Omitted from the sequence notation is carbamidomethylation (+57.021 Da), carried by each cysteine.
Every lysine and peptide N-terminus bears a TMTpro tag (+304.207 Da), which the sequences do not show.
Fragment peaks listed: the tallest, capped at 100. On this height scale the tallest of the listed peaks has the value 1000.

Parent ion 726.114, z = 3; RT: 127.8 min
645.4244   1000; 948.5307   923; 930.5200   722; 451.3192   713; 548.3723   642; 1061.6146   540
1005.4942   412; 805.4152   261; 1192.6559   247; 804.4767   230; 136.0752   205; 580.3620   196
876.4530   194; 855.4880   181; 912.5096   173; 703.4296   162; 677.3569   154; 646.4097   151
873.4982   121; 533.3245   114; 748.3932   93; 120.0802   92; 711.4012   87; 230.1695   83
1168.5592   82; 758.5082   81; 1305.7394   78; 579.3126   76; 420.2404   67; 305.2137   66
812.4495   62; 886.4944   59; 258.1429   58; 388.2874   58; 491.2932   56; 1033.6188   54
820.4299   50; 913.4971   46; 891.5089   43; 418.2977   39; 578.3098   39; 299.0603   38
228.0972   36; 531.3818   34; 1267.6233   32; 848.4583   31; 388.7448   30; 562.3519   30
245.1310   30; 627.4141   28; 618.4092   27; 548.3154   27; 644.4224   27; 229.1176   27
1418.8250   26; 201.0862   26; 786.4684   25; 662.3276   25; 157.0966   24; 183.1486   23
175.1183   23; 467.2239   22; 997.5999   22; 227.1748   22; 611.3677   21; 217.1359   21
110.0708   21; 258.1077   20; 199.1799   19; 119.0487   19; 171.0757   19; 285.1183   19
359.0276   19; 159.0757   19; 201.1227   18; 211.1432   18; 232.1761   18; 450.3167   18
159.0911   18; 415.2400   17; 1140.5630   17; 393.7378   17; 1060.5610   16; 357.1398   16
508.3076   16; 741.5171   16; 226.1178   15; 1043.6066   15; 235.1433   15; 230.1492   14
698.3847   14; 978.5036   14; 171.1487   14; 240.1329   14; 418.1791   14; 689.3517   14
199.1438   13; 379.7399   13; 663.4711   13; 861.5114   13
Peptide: DLLGTSGLMLLLPPK - firm, 99%
Formula: C88[13C]14H176N18[15N]4O26S | Calculated mass: 2175.3198 Da | Share of listed intensity explained: 64% | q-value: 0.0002 | Organism: Mus musculus | Observed mass: 2175.320 Da
Ions assigned: 645.4244 (y3), 948.5307 (b7), 930.5200 (b7-H2O), 451.3192 (y1), 548.3723 (y2), 1061.6146 (b8), 1192.6559 (b9), 804.4767 (b5), 703.4296 (b4), 646.4097 (b3), 873.4982 (b6-H2O), 533.3245 (b2), 758.5082 (y4), 1305.7394 (b10), 420.2404 (b1), 305.2137 (tag ion), 258.1429 (int SGL), 1033.6188 (a8), 891.5089 (b6), 245.1310 (int LM), 627.4141 (y3-H2O), 618.4092 (a3), 1418.8250 (b11), 786.4684 (b5-H2O), 183.1486 (int LP-CO), 227.1748 (int LL), 217.1359 (int LM-CO), 199.1799 (int LL-CO), 159.0757 (int GT), 211.1432 (int LP), 415.2400 (int GLML), 1043.6066 (b8-H2O), 240.1329 (int SGL-H2O)
Another precursor seems to contribute: WGEAGAEYVVESTGVFTTMEK, 4+, precursor 725.62. Ions: 548.3154 (b2), 580.3620 (y2), 677.3569 (b3), 711.4012 (y3), 748.3932 (b4), 805.4152 (b5), 812.4495 (y4), 876.4530 (b6), 913.4971 (y5), 1005.4942 (b7), 1060.5610 (y6), 1168.5592 (b8), 1267.6233 (b9)

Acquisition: This sample is of Mus musculus origin. Conditions of this sample: material: chondrocytes; extract: total protein (unenriched); fraction: 03. Protein cleavage by trypsin. Instrument for these spectra: Orbitrap Fusion Lumos.